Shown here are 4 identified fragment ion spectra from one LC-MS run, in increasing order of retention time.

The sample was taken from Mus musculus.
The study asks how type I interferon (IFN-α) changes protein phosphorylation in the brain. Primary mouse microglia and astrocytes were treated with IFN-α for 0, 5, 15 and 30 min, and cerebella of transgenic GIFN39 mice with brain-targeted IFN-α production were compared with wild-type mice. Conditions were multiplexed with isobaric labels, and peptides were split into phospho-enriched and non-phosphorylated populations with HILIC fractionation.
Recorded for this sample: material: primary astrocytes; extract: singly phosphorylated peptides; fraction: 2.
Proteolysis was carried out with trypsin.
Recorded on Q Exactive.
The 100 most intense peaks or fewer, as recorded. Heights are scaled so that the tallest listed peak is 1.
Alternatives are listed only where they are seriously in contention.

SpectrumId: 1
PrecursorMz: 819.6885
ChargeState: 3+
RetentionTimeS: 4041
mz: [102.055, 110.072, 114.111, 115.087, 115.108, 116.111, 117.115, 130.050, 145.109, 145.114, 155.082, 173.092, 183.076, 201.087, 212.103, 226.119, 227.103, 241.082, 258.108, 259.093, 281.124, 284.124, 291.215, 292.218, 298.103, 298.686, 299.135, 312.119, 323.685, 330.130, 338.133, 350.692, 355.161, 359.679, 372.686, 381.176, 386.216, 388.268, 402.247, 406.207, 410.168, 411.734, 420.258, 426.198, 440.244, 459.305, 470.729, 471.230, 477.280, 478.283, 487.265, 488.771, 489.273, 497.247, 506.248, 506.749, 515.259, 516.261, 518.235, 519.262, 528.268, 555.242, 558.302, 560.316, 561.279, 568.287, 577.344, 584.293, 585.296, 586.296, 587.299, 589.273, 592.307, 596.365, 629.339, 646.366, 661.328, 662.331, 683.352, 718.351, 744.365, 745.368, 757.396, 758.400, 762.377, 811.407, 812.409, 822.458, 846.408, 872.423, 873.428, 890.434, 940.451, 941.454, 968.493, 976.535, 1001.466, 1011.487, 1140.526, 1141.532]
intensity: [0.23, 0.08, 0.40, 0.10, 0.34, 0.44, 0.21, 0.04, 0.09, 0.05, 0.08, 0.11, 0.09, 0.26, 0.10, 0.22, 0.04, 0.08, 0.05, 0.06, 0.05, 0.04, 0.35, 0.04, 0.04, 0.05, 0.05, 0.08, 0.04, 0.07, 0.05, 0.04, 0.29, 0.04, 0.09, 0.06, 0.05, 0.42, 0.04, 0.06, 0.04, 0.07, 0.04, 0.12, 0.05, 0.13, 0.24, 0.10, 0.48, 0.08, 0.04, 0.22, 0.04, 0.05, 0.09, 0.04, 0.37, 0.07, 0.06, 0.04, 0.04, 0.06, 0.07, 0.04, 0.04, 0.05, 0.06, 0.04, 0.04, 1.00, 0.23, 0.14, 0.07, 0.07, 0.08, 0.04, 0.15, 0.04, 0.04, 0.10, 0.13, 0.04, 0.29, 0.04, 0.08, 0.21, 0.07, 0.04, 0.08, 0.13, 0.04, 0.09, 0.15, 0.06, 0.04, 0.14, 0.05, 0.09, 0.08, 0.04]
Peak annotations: 291.215 -> y1 | 420.258 -> y2 | 477.280 -> y3 | 592.307 -> y4 | 386.216 -> b3 | 515.259 -> b4 | 586.296 -> b5 | 683.352 -> b6 | 811.407 -> b7 | 940.451 -> b8 | 1011.487 -> b9 | 1140.526 -> b10 | 402.247 -> y2-H2O | 661.328 -> y5-H3PO4 | 762.377 -> y6-H3PO4 | 890.434 -> y8-H3PO4 | 497.247 -> b4-H2O | 568.287 -> b5-H2O | 487.265 -> a4 | 558.302 -> a5 | 258.108 -> internal-EGA | 312.119 -> internal-EAE-H2O | 330.130 -> internal-EAE | 355.161 -> internal-PQE | 426.198 -> internal-EAPQ | 555.242 -> internal-PQEAE | 102.055 -> imm E | 145.109 -> intact tag | 114.111 -> reporter | 115.108 -> reporter | 116.111 -> reporter | 117.115 -> reporter | 292.218 -> y1 iso1 | 478.283 -> y3 iso1 | 516.261 -> b4 iso1 | 587.299 -> b5 iso1 | 662.331 -> y5-H3PO4 iso1 | 812.409 -> b7 iso1 | 941.454 -> b8 iso1 | 1141.532 -> b10 iso1
Best candidate: [iTRAQ4plex]-GPSEAPQEAEAEEGATS[Phospho]DGEK[iTRAQ4plex] (0.90); else [iTRAQ4plex]-GPSEAPQEAEAEEGAT[Phospho]SDGEK[iTRAQ4plex] (0.05)
Localization is not certain.
Precursor mass error: -1.4 ppm
Explained intensity: 56%

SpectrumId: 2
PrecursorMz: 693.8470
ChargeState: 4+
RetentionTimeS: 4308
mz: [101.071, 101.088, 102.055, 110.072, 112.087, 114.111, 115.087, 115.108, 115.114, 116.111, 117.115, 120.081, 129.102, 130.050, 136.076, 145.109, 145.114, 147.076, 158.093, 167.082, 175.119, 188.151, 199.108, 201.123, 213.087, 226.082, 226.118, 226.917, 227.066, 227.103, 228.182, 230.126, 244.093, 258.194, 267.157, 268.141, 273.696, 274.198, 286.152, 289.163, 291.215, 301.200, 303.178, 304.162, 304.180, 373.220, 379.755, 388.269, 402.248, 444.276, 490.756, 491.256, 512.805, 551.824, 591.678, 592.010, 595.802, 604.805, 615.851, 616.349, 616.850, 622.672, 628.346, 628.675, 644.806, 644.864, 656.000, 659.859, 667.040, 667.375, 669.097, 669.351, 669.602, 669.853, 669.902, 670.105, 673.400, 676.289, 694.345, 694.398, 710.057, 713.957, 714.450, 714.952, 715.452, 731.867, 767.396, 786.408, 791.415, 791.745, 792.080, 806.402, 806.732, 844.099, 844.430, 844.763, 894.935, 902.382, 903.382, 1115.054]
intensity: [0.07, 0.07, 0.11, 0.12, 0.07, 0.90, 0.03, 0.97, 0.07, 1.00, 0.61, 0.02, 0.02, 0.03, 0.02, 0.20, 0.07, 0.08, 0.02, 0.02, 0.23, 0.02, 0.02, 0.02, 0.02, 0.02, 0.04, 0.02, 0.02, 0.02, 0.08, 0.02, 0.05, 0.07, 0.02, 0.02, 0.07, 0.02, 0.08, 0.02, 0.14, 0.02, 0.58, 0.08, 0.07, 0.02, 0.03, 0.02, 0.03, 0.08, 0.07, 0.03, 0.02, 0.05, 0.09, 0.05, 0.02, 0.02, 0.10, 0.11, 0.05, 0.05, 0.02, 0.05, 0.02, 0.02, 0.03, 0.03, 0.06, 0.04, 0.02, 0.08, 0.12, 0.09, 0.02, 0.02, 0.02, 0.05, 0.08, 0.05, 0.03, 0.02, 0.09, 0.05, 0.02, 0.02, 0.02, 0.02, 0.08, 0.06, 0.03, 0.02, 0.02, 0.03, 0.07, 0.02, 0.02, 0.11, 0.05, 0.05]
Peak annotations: 175.119 -> y1 | 303.178 -> y2 | 676.289 -> y5 | 902.382 -> y7 | 258.194 -> b1 | 379.755 -> b4++ | 444.276 -> b5++ | 551.824 -> b7++ | 616.349 -> b8++ | 659.859 -> b9++ | 158.093 -> y1-NH3 | 286.152 -> y2-NH3 | 669.351 -> precursor-H3PO4++++ | 101.071 -> imm Q | 102.055 -> imm E | 112.087 -> imm R-NH3 | 145.109 -> intact tag | 114.111 -> reporter | 115.108 -> reporter | 115.114 -> reporter | 116.111 -> reporter | 117.115 -> reporter | 304.180 -> y2 iso1 | 616.850 -> b8++ iso1 | 669.602 -> precursor-H3PO4++++ iso1 | 669.853 -> precursor-H3PO4++++ iso2 | 670.105 -> precursor-H3PO4++++ iso3 | 903.382 -> y7 iso1
Best candidate: [iTRAQ4plex]-LVEK[iTRAQ4plex]ESQESLK[iTRAQ4plex]S[Phospho]PEEEDQR (0.90); else [iTRAQ4plex]-LVEK[iTRAQ4plex]ESQES[Phospho]LK[iTRAQ4plex]SPEEEDQR (0.10)
Localization is not certain.
Precursor mass error: -0.1 ppm
Explained intensity: 68%
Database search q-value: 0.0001

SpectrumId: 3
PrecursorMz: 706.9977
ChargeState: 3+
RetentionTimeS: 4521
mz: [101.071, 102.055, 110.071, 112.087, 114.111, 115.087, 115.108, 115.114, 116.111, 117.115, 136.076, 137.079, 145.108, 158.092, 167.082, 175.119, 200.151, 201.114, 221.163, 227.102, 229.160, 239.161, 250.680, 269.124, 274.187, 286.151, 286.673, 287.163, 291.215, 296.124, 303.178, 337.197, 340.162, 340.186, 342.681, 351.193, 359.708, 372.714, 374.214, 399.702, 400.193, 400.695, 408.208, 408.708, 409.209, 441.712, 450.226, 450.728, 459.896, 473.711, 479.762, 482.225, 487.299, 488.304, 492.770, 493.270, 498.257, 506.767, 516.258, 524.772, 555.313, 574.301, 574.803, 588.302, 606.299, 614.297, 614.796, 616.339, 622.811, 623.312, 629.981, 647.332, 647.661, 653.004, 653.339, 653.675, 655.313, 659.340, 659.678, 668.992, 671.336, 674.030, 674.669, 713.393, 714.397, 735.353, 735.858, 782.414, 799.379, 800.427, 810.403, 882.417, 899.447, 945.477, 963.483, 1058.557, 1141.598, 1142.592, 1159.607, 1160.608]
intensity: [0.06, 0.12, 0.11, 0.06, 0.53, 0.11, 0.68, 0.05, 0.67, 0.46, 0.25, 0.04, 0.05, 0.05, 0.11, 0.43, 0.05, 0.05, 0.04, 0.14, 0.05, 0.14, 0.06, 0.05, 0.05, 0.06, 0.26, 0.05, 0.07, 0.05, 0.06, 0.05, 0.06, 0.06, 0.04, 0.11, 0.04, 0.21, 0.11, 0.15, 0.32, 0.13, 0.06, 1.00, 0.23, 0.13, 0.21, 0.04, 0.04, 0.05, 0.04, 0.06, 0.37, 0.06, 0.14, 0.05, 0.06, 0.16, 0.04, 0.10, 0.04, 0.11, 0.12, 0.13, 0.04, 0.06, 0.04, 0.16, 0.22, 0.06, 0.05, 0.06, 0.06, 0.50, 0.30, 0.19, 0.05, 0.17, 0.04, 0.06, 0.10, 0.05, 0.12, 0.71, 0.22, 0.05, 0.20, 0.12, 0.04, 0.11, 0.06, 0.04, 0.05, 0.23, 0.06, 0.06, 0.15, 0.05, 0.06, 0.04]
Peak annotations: 175.119 -> y1 | 303.178 -> y2 | 374.214 -> y3 | 487.299 -> y4 | 616.339 -> y5 | 713.393 -> y6 | 229.160 -> b2++ | 286.673 -> b3++ | 351.193 -> b4++ | 408.708 -> b5++ | 482.225 -> b6++ | 158.092 -> y1-NH3 | 286.151 -> y2-NH3 | 782.414 -> y7-H3PO4 | 945.477 -> y8-H3PO4 | 1058.557 -> y9-H3PO4 | 555.313 -> b3-NH3 | 342.681 -> b4-NH3++ | 799.379 -> b5-NH3 | 399.702 -> b5-H2O++ | 400.193 -> b5-NH3++ | 899.447 -> b6-CH4SO | 473.711 -> b6-NH3++ | 227.102 -> internal-PE | 340.186 -> internal-PEL | 101.071 -> imm Q | 102.055 -> imm E | 112.087 -> imm R-NH3 | 136.076 -> imm Y | 145.108 -> intact tag | 114.111 -> reporter | 115.108 -> reporter | 115.114 -> reporter | 116.111 -> reporter | 117.115 -> reporter | 137.079 -> imm Y iso1 | 400.695 -> b5-NH3++ iso1 | 409.209 -> b5++ iso1 | 488.304 -> y4 iso1 | 714.397 -> y6 iso1
Best candidate: [iTRAQ4plex]-RRDEDM[Oxidation]LYS[Phospho]PELAQR (0.99)
Precursor mass error: +1.2 ppm
Explained intensity: 59%

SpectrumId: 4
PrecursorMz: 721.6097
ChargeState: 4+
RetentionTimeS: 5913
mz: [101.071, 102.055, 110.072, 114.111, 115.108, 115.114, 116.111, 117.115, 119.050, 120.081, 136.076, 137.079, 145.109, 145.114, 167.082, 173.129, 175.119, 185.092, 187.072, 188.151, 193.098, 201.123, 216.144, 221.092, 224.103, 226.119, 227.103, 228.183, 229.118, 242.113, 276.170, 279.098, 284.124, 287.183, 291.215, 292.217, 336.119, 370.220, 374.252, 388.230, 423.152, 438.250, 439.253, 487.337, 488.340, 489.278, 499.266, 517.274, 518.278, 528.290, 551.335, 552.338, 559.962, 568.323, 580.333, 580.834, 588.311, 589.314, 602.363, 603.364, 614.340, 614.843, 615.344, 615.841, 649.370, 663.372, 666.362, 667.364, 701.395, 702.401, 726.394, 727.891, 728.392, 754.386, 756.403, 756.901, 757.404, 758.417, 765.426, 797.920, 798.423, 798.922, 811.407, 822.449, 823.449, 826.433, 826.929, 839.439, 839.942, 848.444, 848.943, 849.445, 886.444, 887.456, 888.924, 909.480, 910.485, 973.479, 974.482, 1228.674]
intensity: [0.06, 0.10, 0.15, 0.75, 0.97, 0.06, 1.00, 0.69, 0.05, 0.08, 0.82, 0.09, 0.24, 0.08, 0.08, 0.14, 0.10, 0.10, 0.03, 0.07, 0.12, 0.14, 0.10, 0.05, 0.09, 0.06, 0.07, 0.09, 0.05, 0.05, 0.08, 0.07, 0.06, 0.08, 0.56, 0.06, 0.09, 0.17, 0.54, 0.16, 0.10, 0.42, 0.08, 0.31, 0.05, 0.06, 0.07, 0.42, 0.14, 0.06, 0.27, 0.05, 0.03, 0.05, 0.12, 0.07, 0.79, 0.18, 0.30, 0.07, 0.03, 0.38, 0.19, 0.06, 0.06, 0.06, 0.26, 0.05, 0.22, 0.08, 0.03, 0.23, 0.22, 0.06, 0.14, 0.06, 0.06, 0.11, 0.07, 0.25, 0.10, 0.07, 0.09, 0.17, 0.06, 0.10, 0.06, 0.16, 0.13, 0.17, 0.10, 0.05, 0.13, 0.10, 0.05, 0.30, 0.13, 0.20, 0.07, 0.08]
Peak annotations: 291.215 -> y1 | 438.250 -> y2 | 551.335 -> y3 | 276.170 -> y3++ | 666.362 -> y4 | 886.444 -> y6 | 973.479 -> y7 | 216.144 -> b1 | 287.183 -> b2 | 388.230 -> b3 | 517.274 -> b4 | 588.311 -> b5 | 701.395 -> b6 | 758.417 -> b7 | 580.333 -> b9++ | 374.252 -> y2-CH4SO | 487.337 -> y3-CH4SO | 602.363 -> y4-CH4SO | 765.426 -> y5-CH4SO | 811.407 -> y5-H2O | 822.449 -> y6-CH4SO | 909.480 -> y7-CH4SO | 370.220 -> b3-H2O | 499.266 -> b4-H2O | 1228.674 -> b10-H3PO4 | 614.843 -> b10-H3PO4++ | 663.372 -> b11-H3PO4++ | 727.891 -> b12-H3PO4++ | 756.403 -> b13-H3PO4++ | 188.151 -> a1 | 489.278 -> a4 | 173.129 -> internal-TV-CO | 187.072 -> internal-GE | 193.098 -> internal-GY-CO | 201.123 -> internal-TV | 221.092 -> internal-GY | 227.103 -> internal-PE | 229.118 -> internal-DI | 279.098 -> internal-YD | 284.124 -> internal-PEG | 336.119 -> internal-GYD | 423.152 -> internal-SGYD | 102.055 -> imm E | 136.076 -> imm Y | 145.109 -> intact tag | 114.111 -> reporter | 115.108 -> reporter | 115.114 -> reporter | 116.111 -> reporter | 117.115 -> reporter | 137.079 -> imm Y iso1 | 292.217 -> y1 iso1 | 439.253 -> y2 iso1 | 488.340 -> y3-CH4SO iso1 | 518.278 -> b4 iso1 | 552.338 -> y3 iso1 | 580.834 -> b9++ iso1 | 589.314 -> b5 iso1 | 603.364 -> y4-CH4SO iso1 | 615.344 -> b10-H3PO4++ iso1 | 615.841 -> b10-H3PO4++ iso2 | 667.364 -> y4 iso1 | 702.401 -> b6 iso1 | 728.392 -> b12-H3PO4++ iso1 | 756.901 -> b13-H3PO4++ iso1 | 757.404 -> b13-H3PO4++ iso2 | 823.449 -> y6-CH4SO iso1 | 910.485 -> y7-CH4SO iso1 | 974.482 -> y7 iso1
Best candidate: [iTRAQ4plex]-AATEALGEK[iTRAQ4plex]S[Phospho]PEGTTVSGYDIM[Oxidation]K[iTRAQ4plex] (0.99)
Precursor mass error: +3.8 ppm
Explained intensity: 84%
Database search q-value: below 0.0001